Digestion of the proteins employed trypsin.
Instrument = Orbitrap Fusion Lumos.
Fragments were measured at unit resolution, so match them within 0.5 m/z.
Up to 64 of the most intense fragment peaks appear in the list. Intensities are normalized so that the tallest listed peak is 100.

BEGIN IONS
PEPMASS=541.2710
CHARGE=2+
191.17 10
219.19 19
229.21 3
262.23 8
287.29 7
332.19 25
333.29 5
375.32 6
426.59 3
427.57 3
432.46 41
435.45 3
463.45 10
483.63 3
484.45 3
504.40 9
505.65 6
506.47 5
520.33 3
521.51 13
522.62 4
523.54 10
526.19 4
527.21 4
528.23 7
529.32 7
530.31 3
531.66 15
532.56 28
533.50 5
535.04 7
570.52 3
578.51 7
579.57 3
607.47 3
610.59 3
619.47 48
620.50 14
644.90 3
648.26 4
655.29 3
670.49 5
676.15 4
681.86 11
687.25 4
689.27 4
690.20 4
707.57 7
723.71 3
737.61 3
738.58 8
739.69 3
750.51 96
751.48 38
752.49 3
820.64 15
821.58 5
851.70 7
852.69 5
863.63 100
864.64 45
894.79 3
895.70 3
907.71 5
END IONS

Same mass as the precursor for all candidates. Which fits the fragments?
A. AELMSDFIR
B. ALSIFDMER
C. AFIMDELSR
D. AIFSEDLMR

Answer: C
Looking at matched b and y ions, we get 4 for A, 4 for B, 15 for C and 5 for D.

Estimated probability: 0.99
Annotation: 262.23 is y2, 375.32 is y3, 504.40 is y4, 619.47 is y5, 750.51 is y6, 863.63 is y7, 432.46 is y7^2, 219.19 is b2, 332.19 is b3, 463.45 is b4, 578.51 is b5, 707.57 is b6, 820.64 is b7, 907.71 is b8, 191.17 is a2, 532.56 is precursor-H2O^2, 579.57 is b5 isotope, 620.50 is y5 isotope, 751.48 is y6 isotope, 821.58 is b7 isotope, 864.64 is y7 isotope